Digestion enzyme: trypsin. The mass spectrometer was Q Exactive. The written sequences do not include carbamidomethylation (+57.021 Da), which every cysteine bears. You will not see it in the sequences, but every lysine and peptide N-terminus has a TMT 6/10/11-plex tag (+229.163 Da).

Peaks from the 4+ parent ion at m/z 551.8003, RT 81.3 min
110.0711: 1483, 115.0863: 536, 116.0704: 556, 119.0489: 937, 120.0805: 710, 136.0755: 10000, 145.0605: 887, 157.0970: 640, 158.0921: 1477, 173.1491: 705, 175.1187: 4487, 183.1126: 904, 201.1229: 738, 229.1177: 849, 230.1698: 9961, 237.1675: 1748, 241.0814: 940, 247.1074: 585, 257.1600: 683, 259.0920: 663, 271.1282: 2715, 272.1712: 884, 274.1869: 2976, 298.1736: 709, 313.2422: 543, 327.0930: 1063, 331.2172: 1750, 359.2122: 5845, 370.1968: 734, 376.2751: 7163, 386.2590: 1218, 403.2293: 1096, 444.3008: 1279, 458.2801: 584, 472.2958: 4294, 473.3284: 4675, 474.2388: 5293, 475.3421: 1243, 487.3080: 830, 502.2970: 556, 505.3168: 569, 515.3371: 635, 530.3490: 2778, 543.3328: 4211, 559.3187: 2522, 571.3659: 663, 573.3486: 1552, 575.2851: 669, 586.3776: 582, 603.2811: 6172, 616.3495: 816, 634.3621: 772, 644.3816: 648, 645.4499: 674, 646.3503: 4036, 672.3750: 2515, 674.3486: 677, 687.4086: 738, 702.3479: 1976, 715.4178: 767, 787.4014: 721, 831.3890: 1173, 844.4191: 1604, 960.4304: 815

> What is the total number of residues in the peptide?
Peptide length = 13 residues.

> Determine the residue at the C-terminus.
Lysine (K).

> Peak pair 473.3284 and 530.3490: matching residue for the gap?
The separation is 57.0206, consistent with glycine (G) at residue mass 57.0215.

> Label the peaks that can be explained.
[(376.2751, "y1 +K"), (473.3284, "y2 +P"), (237.1675, "y2²⁺"), (530.3490, "y3 +G"), (573.3486, "y6²⁺ +KEE"), (687.4086, "y8²⁺ +EV"), (359.2122, "b1 +E"), (474.2388, "b2 +N[Deamidated]"), (603.2811, "b3 +E"), (702.3479, "b4 +V"), (831.3890, "b5 +E"), (960.4304, "b6 +E"), (331.2172, "a1"), (575.2851, "a3"), (586.3776, "internal EVK"), (616.3495, "internal KEE"), (715.4178, "internal EEVK"), (230.1698, "cleaved tag")]

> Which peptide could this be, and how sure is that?
EN[Deamidated]EVEEVKEEGPK, probability 90%

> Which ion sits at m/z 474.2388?
m/z 474.2388, ion b2, the first 2 residues (EN), charge 1+.